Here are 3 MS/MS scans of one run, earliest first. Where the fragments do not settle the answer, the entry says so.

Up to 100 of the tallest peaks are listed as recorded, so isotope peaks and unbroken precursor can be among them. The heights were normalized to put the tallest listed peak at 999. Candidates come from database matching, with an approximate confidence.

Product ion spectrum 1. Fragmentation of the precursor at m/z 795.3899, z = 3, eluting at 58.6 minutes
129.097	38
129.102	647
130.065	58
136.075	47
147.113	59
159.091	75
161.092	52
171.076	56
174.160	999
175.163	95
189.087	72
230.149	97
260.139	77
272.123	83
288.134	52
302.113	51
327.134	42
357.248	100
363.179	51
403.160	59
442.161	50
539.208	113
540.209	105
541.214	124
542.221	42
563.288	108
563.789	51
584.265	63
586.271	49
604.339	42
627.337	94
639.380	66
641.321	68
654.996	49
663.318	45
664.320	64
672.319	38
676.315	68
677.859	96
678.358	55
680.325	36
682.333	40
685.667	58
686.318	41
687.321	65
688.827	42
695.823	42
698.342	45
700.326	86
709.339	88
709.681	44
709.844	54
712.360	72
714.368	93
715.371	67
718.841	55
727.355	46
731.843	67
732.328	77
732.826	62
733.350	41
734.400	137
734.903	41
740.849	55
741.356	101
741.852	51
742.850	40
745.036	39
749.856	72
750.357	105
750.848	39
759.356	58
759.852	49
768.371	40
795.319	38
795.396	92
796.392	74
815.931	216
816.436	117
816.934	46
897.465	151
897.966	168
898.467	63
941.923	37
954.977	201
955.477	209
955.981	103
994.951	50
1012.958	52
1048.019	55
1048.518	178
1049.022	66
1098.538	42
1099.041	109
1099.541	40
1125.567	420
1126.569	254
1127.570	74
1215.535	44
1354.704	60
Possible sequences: {"TSTWDYYITKPGW[+31.9898]NPNAPLK": "medium, 80%", "anything else": "very low, 20%"}
Explained peaks:
y1-H2O 129.102
immonium Y 136.075
y1 147.113
immonium W 159.091
a2 161.092
b2-H2O 171.076
b2 189.087
b3-H2O 272.123
y3 357.248
internal TWD 403.160
internal DYY 442.161
y10 2+ 563.288
y10 2+ M+1 563.789
y11 2+ 627.337
y6 639.380
y12 2+ 677.859
y12 2+ M+1 678.358
y13 2+ 734.400
y13 2+ M+1 734.903
y14 2+ 815.931
y14 2+ M+1 816.436
y14 2+ M+2 816.934
y15 2+ 897.465
y15 2+ M+1 897.966
y15 2+ M+2 898.467
y16 2+ 954.977
y16 2+ M+1 955.477
y16 2+ M+2 955.981
y17 2+ 1048.019
y18 2+ 1098.538
y18 2+ M+1 1099.041
y18 2+ M+2 1099.541
y10 1125.567
y10 M+1 1126.569
y10 M+2 1127.570
y12 1354.704

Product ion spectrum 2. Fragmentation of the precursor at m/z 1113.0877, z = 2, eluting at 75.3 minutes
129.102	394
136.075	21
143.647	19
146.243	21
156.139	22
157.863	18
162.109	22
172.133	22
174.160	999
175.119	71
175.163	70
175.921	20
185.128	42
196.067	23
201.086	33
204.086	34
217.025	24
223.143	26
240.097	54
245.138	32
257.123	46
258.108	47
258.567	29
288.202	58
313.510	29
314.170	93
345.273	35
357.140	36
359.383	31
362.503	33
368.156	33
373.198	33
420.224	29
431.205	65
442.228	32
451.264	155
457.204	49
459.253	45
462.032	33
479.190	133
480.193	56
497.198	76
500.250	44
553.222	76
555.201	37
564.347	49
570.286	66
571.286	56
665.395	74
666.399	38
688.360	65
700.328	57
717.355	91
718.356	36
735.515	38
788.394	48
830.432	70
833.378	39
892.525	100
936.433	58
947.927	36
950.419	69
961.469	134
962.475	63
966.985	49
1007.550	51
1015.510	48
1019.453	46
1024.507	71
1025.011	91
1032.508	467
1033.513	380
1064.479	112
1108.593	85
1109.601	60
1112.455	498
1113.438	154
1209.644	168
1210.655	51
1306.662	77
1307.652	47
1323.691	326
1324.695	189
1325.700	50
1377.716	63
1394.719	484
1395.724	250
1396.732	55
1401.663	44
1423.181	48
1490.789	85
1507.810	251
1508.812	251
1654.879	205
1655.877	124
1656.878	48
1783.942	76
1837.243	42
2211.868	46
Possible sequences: {"LAEQQFLANTTDNLTLYLR selected as M+1": "high, 99%"}
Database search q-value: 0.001
Explained peaks:
immonium Y 136.075
y1 175.119
b2 185.128
internal AE 201.086
internal EQ-H2O 240.097
internal QQ 257.123
internal EQ 258.108
y2 288.202
b3 314.170
b4 442.228
y3 451.264
internal AEQQ 457.204
y4 564.347
b5 570.286
b5 M+1 571.286
y5 665.395
y5 M+1 666.399
b6-NH3 700.328
b6 717.355
b6 M+1 718.356
b7 830.432
y7 892.525
y8 1007.550
b9 1015.510
y9 1108.593
y9 M+1 1109.601
y10 1209.644
y10 M+1 1210.655
y11-NH3 1306.662
y11 1323.691
y11 M+1 1324.695
y11 M+2 1325.700
y12 1394.719
y12 M+1 1395.724
y12 M+2 1396.732
y13-NH3 1490.789
y13 1507.810
y13 M+1 1508.812
y14 1654.879
y14 M+1 1655.877
y14 M+2 1656.878

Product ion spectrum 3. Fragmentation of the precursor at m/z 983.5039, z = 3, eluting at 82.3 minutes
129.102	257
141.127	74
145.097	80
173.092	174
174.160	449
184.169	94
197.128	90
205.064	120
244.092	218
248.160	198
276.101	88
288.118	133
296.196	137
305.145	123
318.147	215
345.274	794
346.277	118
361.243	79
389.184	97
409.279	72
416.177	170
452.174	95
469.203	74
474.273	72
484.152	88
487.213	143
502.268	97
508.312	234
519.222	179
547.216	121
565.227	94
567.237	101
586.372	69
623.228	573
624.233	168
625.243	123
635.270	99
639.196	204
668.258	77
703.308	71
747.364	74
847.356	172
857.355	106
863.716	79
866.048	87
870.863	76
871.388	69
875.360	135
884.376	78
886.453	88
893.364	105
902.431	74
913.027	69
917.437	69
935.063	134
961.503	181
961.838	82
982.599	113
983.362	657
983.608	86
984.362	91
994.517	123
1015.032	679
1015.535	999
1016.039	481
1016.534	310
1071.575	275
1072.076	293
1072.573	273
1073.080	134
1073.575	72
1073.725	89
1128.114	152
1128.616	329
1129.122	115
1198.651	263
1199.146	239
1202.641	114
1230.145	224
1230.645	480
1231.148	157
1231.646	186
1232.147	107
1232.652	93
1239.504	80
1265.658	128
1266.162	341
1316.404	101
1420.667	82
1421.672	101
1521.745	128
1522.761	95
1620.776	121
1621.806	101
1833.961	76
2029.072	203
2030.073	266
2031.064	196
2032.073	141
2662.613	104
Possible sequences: {"TADQAGM[+15.9949]IIPVVITVYEDRSFDFITK selected as M+3": "high, 99%"}
Explained peaks:
y1-H2O 129.102
a2 145.097
b2 173.092
y2 248.160
internal AGM[+15.9949] 276.101
b3 288.118
internal PVV 296.196
internal GM[+15.9949]I 318.147
y3 361.243
internal AGM[+15.9949]I 389.184
internal IPVV 409.279
b4 416.177
b5-H2O 469.203
b5 487.213
y4 508.312
b9 917.437
y17 2+ 1015.032
y17 2+ M+1 1015.535
y17 2+ M+2 1016.039
y17 2+ M+3 1016.534
y18 2+ 1071.575
y18 2+ M+1 1072.076
y18 2+ M+2 1072.573
y18 2+ M+3 1073.080
y19 2+ 1128.114
y19 2+ M+1 1128.616
y19 2+ M+2 1129.122
y21 2+ 1230.145
y21 2+ M+1 1230.645
y21 2+ M+2 1231.148
y21 2+ M+3 1231.646
y22 2+ 1265.658
y22 2+ M+1 1266.162
y11 1420.667
y11 M+1 1421.672
y13 1620.776
y17 2029.072
y17 M+1 2030.073
y17 M+2 2031.064
y17 M+3 2032.073

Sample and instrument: Experimental condition: organism: Lactiplantibacillus plantarum; strain: PCM 2675; material: extracellular vesicles; medium: MRS agar. Digestion of the proteins employed trypsin. MS/MS acquired on Q Exactive HF.